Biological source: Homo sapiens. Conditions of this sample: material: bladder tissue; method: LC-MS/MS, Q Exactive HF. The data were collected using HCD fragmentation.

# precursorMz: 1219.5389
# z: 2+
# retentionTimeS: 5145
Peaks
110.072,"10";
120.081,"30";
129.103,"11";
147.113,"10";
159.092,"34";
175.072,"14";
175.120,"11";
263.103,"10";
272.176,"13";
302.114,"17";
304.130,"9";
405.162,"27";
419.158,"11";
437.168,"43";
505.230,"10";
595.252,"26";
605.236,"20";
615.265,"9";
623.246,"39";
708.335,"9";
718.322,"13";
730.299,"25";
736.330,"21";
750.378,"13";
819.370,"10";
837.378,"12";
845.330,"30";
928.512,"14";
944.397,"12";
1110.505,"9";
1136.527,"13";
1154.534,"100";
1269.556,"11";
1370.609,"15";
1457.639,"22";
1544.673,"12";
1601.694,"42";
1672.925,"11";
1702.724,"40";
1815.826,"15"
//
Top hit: SSFDWLTGSSTDPLVDHTSPSSD, probability 0.99
Formula: C104H152N26O42; Calculated mass: 2437.0557 Da; Matched intensity: 81%; Backbone bonds with an ion: 14 of 22; Protein: DNA-dependent protein kinase catalytic subunit (PRKDC, P78527); Location: 2654-2676; Taxon: Homo sapiens; Precursor neutral mass: 2437.063 Da; Order not fixed by the main ion series: F3-D4, P13-L14, H17-S19, P20-D23
Identified fragments:
1154.534 y11
437.168 b4
1601.694 y16
623.246 b5
159.092 imm(W)
845.330 y8
120.081 imm(F)
405.162 y4
595.252 a5
730.299 y7
1457.639 y14
736.330 b6
605.236 b5-H2O
302.114 int(DW)
1370.609 y13
1815.826 y18
175.072 b2
1136.527 y11-H2O
718.322 b6-H2O
944.397 y9
1544.673 y15
837.378 b7
1269.556 y12
419.158 b4-H2O
819.370 b7-H2O
263.103 int(FD)
110.072 imm(H)
708.335 a6
304.130 b3-H2O